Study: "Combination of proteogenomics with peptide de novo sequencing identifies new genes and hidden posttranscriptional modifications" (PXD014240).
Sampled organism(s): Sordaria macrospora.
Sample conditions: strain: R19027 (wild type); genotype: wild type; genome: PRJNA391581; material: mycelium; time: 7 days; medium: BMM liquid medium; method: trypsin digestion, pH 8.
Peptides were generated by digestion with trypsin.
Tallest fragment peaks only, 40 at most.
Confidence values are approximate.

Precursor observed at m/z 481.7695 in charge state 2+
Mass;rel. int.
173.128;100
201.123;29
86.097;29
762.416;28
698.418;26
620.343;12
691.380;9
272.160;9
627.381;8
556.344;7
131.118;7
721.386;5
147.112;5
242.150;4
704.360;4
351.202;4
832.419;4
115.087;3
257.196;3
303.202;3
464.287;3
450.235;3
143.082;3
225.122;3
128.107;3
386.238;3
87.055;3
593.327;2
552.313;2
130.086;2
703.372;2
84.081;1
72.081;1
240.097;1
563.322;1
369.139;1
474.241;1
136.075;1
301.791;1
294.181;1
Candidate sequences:
#1 LQQELGFK - almost certain, 99%
Formula: C44H71N11O13
Mass error: +1.2 ppm
From protein: Cobalamin-independent methionine synthase MetE C-terminal/archaeal domain-containing protein (SMACR_00024, A0A8S8ZJT1)
Neutral mass: 961.524 Da
Fragment annotation: 84.08 immonium K-17, 86.10 immonium L/I, 130.09 y1-17, 147.11 y1, 225.12 b2-17, 242.15 b2, 294.18 y2, 351.20 y3, 464.29 y4, 593.33 y5, 703.37 y6-18, 704.36 y6-17, 721.39 y6, 832.42 y7-17